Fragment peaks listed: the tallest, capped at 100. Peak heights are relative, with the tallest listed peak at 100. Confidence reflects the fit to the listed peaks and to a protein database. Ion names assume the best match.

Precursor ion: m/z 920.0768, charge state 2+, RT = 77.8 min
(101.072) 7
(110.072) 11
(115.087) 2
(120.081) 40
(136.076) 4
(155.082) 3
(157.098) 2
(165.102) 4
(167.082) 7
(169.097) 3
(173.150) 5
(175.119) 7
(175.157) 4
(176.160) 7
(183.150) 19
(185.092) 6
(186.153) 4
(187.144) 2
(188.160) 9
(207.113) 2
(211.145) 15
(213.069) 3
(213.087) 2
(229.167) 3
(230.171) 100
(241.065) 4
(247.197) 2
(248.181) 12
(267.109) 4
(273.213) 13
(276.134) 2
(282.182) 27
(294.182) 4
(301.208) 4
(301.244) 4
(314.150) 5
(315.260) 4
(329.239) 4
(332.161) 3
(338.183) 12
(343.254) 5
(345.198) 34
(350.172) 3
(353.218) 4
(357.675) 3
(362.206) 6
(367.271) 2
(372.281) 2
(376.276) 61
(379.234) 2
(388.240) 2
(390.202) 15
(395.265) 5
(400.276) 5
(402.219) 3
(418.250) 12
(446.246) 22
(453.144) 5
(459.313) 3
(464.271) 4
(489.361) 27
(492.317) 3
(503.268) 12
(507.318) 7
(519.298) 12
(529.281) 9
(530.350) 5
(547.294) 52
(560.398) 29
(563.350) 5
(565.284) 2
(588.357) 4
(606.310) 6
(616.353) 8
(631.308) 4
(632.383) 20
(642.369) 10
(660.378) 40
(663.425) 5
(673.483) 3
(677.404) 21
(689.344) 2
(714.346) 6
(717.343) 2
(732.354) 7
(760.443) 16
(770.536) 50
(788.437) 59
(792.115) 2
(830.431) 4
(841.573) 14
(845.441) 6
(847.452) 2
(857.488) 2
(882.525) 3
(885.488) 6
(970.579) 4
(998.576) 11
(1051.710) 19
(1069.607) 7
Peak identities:
101.07,Imm-Q
169.10,AP internal
183.15,PL-28 internal
211.15,PL internal
230.17,intact tag
282.18,PLA internal
345.20,b1
353.22,APIA internal
376.28,y1
379.23,PLAP internal
395.27,LAPI internal
418.25,a2
446.25,b2
489.36,y2
492.32,PLAPI internal
519.30,a3
529.28,b3-18
547.29,b3
560.40,y3
632.38,a4
642.37,b4-18
660.38,b4
673.48,y4
760.44,a5
770.54,y5
788.44,b5
841.57,y6
885.49,b6
970.58,a7
998.58,b7
1051.71,y8
1069.61,b8
Proposed peptide: (+229.16)-DTTLQPLAPIALK(+229.16) (0.99)
Chemical formula: C79[13C]8H149N17[15N]2O23
Precursor mass error: +5.9 ppm
Explained intensity: 65%
Backbone bonds with an ion: 12 of 12
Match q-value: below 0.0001
Protein match: Nascent polypeptide-associated complex subunit alpha, muscle-specific form (Naca, P70670)
Position in protein: 505-517
Species: Mus musculus
Precursor neutral mass: 1838.139 Da
Order not fixed by the main ion series: none

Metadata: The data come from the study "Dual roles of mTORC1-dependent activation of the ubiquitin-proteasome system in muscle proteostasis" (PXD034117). The sample was taken from Mus musculus. Experimental condition: material: skeletal muscle. Protease for the digest: trypsin. Instrument for these spectra: Q Exactive HF.